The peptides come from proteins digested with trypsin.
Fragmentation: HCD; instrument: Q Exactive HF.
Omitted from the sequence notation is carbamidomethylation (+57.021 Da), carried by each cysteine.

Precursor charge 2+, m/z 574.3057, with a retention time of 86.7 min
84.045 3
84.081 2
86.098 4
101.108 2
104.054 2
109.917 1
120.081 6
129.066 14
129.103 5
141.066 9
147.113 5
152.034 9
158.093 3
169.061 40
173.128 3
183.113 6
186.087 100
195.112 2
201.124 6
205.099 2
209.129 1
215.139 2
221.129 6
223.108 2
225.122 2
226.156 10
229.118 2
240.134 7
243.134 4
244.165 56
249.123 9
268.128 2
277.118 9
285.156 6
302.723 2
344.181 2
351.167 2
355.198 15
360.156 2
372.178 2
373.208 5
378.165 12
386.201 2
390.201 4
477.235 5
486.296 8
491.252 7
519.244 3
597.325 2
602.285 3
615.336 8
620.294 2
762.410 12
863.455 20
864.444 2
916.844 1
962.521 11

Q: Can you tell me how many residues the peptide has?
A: It contains 10 residues.

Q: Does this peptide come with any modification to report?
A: No, nothing to report.

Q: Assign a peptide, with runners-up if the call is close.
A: GQVTFELEPK
Estimated confidence: very strong

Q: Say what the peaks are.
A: 84.05 (immonium E-18), 84.08 (immonium K-17), 86.10 (immonium L/I), 101.11 (immonium K), 120.08 (immonium F), 129.10 (y1-18), 147.11 (y1), 158.09 (a2), 169.06 (b2-17), 173.13 (internal VT-28), 183.11 (internal VT-18), 186.09 (b2), 201.12 (internal VT), 215.14 (internal EL-28), 221.13 (internal TF-28), 225.12 (internal EL-18), 226.16 (y2-18), 243.13 (internal EL), 244.17 (y2), 249.12 (internal TF), 268.13 (b3-17), 277.12 (internal FE), 285.16 (b3), 355.20 (y3-18), 360.16 (internal TFE-18), 372.18 (internal ELE), 373.21 (y3), 378.17 (internal TFE), 386.20 (b4), 390.20 (internal FEL), 477.24 (internal VTFE), 486.30 (y4), 491.25 (internal TFEL), 519.24 (internal FELE), 597.33 (y5-18), 615.34 (y5), 762.41 (y6), 863.46 (y7), 962.52 (y8)

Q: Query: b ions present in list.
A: b2, b3 and b4.

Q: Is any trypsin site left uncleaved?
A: No missed cleavages.

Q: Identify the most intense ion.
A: m/z 186.087: b2, the first 2 residues (GQ), charge 1+.

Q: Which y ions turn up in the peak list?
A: y1, y2, y3, y4, y5, y6, y7 and y8.